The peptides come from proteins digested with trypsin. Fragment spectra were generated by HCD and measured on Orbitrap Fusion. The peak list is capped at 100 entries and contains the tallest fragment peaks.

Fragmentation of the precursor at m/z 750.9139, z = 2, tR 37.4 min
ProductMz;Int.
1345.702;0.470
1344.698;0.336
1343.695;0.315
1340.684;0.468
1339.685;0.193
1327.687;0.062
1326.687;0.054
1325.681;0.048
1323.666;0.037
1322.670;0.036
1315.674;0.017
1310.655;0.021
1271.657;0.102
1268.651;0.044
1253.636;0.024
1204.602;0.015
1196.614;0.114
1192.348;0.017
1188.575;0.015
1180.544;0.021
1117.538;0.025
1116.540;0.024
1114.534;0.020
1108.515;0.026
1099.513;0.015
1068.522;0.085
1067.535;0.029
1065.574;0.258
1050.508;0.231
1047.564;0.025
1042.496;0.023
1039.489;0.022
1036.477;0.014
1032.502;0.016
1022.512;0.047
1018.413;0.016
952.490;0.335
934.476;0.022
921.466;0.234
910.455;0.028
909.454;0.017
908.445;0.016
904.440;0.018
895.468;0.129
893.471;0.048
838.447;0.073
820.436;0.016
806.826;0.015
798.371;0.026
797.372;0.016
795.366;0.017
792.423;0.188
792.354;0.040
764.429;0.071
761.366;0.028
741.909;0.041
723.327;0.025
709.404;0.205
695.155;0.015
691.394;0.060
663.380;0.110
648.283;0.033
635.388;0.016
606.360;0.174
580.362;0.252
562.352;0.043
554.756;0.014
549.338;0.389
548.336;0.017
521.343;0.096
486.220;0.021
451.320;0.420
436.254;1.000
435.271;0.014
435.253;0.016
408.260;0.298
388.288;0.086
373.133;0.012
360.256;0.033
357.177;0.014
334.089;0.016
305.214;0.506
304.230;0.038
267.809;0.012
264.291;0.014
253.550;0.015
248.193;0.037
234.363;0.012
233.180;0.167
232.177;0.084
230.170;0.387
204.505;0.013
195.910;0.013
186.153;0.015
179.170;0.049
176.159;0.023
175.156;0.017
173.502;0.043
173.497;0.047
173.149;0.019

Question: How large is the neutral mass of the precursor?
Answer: In daltons, 1499.813, from (m/z − 1.00728) × 2.

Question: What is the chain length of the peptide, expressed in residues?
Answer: Residue count: 8.

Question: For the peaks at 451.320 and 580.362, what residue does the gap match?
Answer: The residue matching the gap of 129.042 is glutamate (E), residue mass 129.043.

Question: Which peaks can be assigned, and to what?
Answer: 451.320 y1 +K(tmtpro), 580.362 y2 +E, 709.404 y3 +E, 838.447 y4 +E, 895.468 y5 +G, 952.490 y6 +G, 1065.574 y7 +L, 436.254 b1 +(tmtpro)-M, 549.338 b2 +L, 606.360 b3 +G, 663.380 b4 +G, 792.423 b5 +E, 921.466 b6 +E, 1050.508 b7 +E, 562.352 y2-18, 691.394 y3-18, 820.436 y4-18, 934.476 y6-18, 1047.564 y7-18, 1032.502 b7-18, 408.260 a1, 521.343 a2, 635.388 a4, 764.429 a5, 893.471 a6, 1022.512 a7, 741.909 prec-18(2+), 357.177 internal-LGGE, 373.133 internal-GGEE, 305.214 cleaved tag

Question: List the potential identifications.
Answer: (tmtpro)-MLGGEEEK(tmtpro), 99%

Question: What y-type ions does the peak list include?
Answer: y1, y2, y3, y4, y5, y6 and y7.

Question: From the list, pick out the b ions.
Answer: b1, b2, b3, b4, b5, b6 and b7.

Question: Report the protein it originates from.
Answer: Complexin-2 (Cplx2, P84087), residues 19 to 26.

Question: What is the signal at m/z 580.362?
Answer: That's y2 at m/z 580.362, in other words the last 2 residues (EK), charge 1+.